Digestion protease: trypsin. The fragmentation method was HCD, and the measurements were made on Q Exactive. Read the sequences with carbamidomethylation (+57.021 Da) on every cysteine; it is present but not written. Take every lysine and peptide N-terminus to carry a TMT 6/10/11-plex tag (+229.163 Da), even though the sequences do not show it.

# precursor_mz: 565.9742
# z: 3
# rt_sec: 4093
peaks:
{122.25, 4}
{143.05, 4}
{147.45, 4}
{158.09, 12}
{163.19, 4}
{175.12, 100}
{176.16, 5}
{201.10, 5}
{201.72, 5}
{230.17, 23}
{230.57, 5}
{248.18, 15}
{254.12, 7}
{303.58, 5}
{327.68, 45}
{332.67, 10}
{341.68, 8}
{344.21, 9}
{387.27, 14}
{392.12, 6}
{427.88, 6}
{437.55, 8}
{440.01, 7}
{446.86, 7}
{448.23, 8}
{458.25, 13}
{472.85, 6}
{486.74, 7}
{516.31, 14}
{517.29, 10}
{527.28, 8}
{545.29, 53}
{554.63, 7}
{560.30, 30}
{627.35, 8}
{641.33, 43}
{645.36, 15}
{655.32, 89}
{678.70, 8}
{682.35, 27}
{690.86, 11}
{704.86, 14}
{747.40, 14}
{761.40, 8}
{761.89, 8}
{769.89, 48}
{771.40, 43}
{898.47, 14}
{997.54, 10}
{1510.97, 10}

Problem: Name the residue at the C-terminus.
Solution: The residue is arginine (R).

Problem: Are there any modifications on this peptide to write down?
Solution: No reportable modification.

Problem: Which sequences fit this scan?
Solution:
1. NNSHVNREEVIR: 0.99

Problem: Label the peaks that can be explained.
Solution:
- y1, 175.12
- b9 2+, 655.32
- b3, 545.29
- p-NH3 3+, 560.30
- b4, 682.35
- whole tag, 230.17
- y5, 645.36
- b10 2+, 704.86
- y3, 387.27
- y4, 516.31
- y7-NH3, 898.47
- b2, 458.25
- y1-NH3, 158.09
- y8-NH3, 997.54
- b4-H2O 2+, 332.67
- a3, 517.29
- b1, 344.21
- y5-H2O, 627.35
- b3-H2O, 527.28
- b6 2+, 448.23
- b11 2+, 761.40
- b4 2+, 341.68